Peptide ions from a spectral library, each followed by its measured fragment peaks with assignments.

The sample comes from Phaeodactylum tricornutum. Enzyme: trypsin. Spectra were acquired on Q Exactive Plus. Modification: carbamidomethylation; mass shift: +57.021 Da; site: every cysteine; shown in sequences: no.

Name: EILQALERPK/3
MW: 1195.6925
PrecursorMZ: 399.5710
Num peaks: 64
84.044 16 immonium E-H2O
84.081 6 immonium K-NH3
86.096 100 immonium L/I
101.071 7 immonium Q
102.055 5 a1
110.071 2
120.080 3
129.065 13
129.101 6 y1-H2O
130.085 2 y1-NH3
131.117 12
136.075 8
147.112 2 y1
154.096 3
155.080 4
157.133 8 int. AL-CO
169.132 2
170.116 2
172.107 2 int. QA-CO
175.118 4
182.091 3
185.127 3 int. AL
197.127 40
199.179 2
200.102 2 int. QA
208.094 2
215.138 17 a2
225.122 8 b2-H2O
226.153 2 y2-H2O
242.148 10 int. LQ
243.131 3 b2
244.164 5 y2
269.123 2
286.149 2 int. ER
296.158 2
299.138 1
313.185 4 y5-NH3^2
321.698 6 y5^2
338.206 2 b3-H2O
348.193 4
357.216 5 y6^2
395.214 2
396.221 2
401.211 2
403.728 2
412.240 18 y7-H2O^2
412.734 21 y7-NH3^2
421.246 2 y7^2
430.239 2
460.268 6
470.269 3 int. ALER
477.788 2 y8^2
511.295 3 y4-H2O
512.286 2
514.294 2
529.306 19 y4
581.299 2
585.331 3
586.361 2
642.388 13 y5
696.387 3
713.424 21 y6
824.456 5 y7-NH3
841.483 2 y7
P(correct): 0.99

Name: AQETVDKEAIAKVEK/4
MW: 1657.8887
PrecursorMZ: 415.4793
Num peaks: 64
120.081 4
129.102 100 y1-H2O
130.086 23 y1-NH3
136.075 14
140.070 8
147.112 26 y1
155.081 17
155.117 4
157.133 7
166.049 15
173.128 19
175.118 11
183.076 20 b2-NH3
185.091 7
187.143 16
195.075 8
195.112 6
200.102 16 b2
200.139 16
201.123 8
204.133 5
213.086 10
226.118 16
229.118 4
240.133 10
241.081 7
244.128 14
258.144 22 y2-H2O
274.186 10
276.154 16 y2
287.681 5 y5^2
299.207 5 int. AKV
342.127 7
355.159 4 int. DKE-H2O
373.170 7 int. DKE
375.223 26 y3
385.208 6 int. EAIA
395.192 6
412.290 5 int. IAKV
428.251 7 int. AKVE
435.257 4 y8-H2O^2
444.203 7
444.297 12
481.268 5
483.327 4
503.317 15 y4
508.309 7 y9^2
524.284 4
555.252 5
556.344 5 y5-H2O
557.296 7
559.319 7
565.823 13 y10^2
574.354 41 y5
612.371 6
615.356 5 y11^2
654.356 9
684.318 7
687.438 12 y6
755.354 8 b7-NH3
758.476 14 y7
813.359 6
884.398 8 b8-NH3
887.520 11 y8
P(correct): 0.99

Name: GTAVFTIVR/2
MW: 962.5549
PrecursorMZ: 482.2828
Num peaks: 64
70.065 30
72.081 48 immonium V
74.060 11 immonium T
75.056 8
84.045 15
84.081 13
86.060 8
86.097 100 immonium L/I
87.055 4
101.071 11
102.055 7
110.071 7
113.071 10
120.080 51 immonium F
129.065 6
129.102 19
130.086 4
131.081 16 a2
132.101 13
136.075 18
141.065 23 b2-H2O
143.117 35 int. AV-CO
147.112 7
157.133 4
158.091 5 y1-NH3
159.076 14 b2
159.091 12
166.085 7
167.080 11
171.112 10 int. AV
173.127 28
175.118 34 y1
177.101 5
183.148 4
186.086 7
187.107 5
197.128 8 int. TI-H2O
201.122 11
204.133 5
205.096 5
212.102 62 b3-H2O
215.138 6 int. TI
222.123 6
230.113 12 b3
231.113 6 int. FT-H2O
243.133 11
247.110 8
249.122 4 int. FT
257.158 7 y2-NH3
262.117 5
274.186 5 y2
283.174 5
288.201 10
300.154 4
301.185 8
344.194 4
387.269 9 y3
488.316 29 y4
580.269 4
617.375 4 y5-H2O
635.383 77 y5
734.452 22 y6
764.389 10
805.488 18 y7
P(correct): 0.99

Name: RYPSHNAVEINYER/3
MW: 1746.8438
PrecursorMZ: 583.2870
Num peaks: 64
129.065 6
129.102 100
130.085 25
133.042 7
136.075 47 immonium Y
141.065 18
141.102 6
143.117 16 int. AV-CO
147.112 33
155.080 9
157.133 6
158.091 9 y1-NH3
159.075 8
169.059 8
171.076 5
171.111 6 int. AV
173.091 6
173.128 37
175.118 65 y1
181.095 7
185.129 5
186.086 29 int. NA
195.112 5
198.086 8
199.107 6
213.087 6
226.118 20
240.133 7
244.090 5
244.163 8
261.122 6 int. YP
269.123 7
272.169 6
292.166 5
307.162 26
312.156 7 b5-H2O^2
313.147 5
321.160 21 b5^2
341.215 6
369.176 5 b6-H2O^2
370.170 6
378.180 52 b6^2
413.699 51 b7^2
440.723 10
462.268 7
489.248 6
504.255 31 b4
564.240 6 y4-NH3
574.288 5
581.261 9 y4
640.387 5
641.313 18 b5
646.333 5
669.820 15
694.344 16 y5
717.376 7
729.426 6
805.387 7 y6-H2O
823.391 34 y6
922.457 24 y7
993.495 6 y8
1109.551 6
1289.064 6
1455.649 6
P(correct): 0.99

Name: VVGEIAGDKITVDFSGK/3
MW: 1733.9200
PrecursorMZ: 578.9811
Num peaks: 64
120.081 33 immonium F
129.066 5
129.102 41 y1-H2O
130.086 9 y1-NH3
133.060 7
136.075 17
143.118 12
147.112 12 y1
157.097 5
159.076 5
159.091 6
171.149 100 a2
173.128 8
175.118 24
183.112 6
185.164 7
186.123 5 y2-H2O
187.071 14
187.144 6
199.143 59 b2
199.180 37
201.123 7
204.134 14 y2
213.159 7
215.138 9
226.118 6
227.175 18
228.134 7
235.106 7
242.185 5
243.132 5
286.138 10 int. VGE
291.165 12 y3
300.154 13 int. GEI
312.227 22
316.149 5 int. TVD
404.223 6
415.219 7
438.233 13 y4
446.234 13
457.250 7
485.270 5
502.275 22
518.285 6
545.304 7
553.260 12 y5
617.348 7
619.321 9 y12^2
632.334 21
652.328 7 y6
675.863 8 y13^2
733.381 59
746.414 5
753.374 16 y7
768.898 14 y15^2
817.465 5
846.466 35
847.454 9
866.462 8 y8
932.489 23
959.549 45
1045.581 7
1166.599 8 y11
1237.636 9 y12
P(correct): 0.99